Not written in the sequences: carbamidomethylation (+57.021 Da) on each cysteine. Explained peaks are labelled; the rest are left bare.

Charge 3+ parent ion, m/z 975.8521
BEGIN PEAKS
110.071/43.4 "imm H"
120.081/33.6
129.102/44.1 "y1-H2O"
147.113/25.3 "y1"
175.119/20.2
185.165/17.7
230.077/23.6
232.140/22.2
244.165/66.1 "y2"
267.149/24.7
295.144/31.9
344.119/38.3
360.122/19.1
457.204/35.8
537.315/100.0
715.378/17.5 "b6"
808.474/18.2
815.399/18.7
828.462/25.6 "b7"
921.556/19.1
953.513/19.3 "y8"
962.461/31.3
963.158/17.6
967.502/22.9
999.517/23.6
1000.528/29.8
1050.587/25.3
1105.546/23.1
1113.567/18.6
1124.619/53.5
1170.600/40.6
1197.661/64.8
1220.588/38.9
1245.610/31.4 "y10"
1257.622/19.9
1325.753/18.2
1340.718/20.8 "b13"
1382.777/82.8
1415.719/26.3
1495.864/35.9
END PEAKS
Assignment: KGTELWLGVDALGLNIYEHDDKLTPK
Probability: 90%
Also possible: none
Elemental formula: C133H209N33O41; Calculated monoisotopic mass: 2924.5284 Da; Precursor mass error: +2.1 ppm; Intensity explained: 23%; Backbone bonds with an ion: 7 of 25; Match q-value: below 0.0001; Protein match: Radixin (Rdx, P26043); Protein positions: 212-237; Neutral mass: 2924.534 Da; Residues whose order the peaks leave open: K1-W6, G8-G13, L14-I16, Y17-E18, H19-T24

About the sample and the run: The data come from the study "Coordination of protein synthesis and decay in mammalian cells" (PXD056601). This one is from Mus musculus. The peptides result from digestion with trypsin. Precursors were fragmented using HCD; instrument: Orbitrap Exploris 480.